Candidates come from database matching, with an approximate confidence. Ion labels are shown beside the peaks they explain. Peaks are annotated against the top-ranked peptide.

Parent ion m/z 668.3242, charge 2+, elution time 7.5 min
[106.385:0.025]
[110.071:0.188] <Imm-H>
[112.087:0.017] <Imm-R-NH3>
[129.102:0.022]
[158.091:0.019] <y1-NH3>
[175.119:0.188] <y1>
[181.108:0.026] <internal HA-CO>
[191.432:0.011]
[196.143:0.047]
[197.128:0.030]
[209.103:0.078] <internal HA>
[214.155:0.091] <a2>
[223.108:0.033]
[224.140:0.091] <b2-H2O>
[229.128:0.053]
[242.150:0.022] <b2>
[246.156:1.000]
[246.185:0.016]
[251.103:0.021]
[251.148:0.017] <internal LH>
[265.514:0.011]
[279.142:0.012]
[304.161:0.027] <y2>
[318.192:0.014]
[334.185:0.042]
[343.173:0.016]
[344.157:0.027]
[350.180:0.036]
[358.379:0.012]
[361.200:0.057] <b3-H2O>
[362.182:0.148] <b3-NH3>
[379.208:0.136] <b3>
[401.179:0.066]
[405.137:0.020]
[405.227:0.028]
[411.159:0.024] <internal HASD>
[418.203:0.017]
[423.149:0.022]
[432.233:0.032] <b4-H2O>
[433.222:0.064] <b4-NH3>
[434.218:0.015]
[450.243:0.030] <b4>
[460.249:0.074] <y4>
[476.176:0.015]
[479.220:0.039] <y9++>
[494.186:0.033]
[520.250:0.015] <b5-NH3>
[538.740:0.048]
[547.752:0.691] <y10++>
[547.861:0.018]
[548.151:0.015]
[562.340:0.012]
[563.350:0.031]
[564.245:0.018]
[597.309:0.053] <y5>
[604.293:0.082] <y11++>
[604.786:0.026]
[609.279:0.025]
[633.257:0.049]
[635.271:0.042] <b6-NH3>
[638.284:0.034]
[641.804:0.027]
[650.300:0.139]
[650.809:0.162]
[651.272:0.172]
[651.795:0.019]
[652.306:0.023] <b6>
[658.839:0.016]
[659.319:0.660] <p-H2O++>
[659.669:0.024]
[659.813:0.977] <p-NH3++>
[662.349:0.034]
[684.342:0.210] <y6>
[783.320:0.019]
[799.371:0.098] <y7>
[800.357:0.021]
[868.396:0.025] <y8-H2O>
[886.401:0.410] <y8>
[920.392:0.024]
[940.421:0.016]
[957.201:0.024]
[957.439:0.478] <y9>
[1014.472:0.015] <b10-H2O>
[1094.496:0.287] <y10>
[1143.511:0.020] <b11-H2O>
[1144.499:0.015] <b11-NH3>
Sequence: QLHASDSHGVER, probability 99%
PTMs: none
Calculated mass: 1334.6327 Da
Error: +0.8 ppm
Explained intensity: 68%
Cleavages seen: 10 of 11
Measured neutral mass: 1334.634 Da

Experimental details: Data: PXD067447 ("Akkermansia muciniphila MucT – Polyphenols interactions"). Derived from Akkermansia muciniphila ATCC BAA-835. Experimental condition: strain: MucT (ATCC BAA-835); material: cells; medium: basal medium; treatment: vehicle control; time: 12 h. Proteolysis: trypsin. Fragmentation: HCD; instrument: Orbitrap Exploris 480.